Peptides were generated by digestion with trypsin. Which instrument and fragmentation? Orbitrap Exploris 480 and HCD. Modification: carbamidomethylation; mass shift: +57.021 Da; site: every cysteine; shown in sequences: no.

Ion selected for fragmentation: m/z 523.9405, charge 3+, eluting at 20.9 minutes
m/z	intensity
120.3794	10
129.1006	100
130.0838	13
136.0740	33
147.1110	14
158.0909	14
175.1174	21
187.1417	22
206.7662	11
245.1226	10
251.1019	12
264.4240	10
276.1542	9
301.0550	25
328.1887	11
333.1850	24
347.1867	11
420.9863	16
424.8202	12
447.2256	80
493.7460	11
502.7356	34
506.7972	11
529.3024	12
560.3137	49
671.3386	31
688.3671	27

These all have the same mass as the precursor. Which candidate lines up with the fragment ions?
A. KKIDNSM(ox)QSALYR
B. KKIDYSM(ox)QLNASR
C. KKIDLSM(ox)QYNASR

Candidate B, KKIDYSM(ox)QLNASR. The b and y ion matches total 2 for A, 6 for B and 4 for C.

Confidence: 0.99
Assignments: [(175.1174, "y1 +R"), (333.1850, "y3 +AS"), (447.2256, "y4 +N"), (560.3137, "y5 +L"), (688.3671, "y6 +Q"), (129.1006, "b2++ +KK"), (158.0909, "y1-NH3"), (245.1226, "y2-NH3"), (671.3386, "y6-NH3"), (251.1019, "int. YS"), (136.0740, "imm Y")]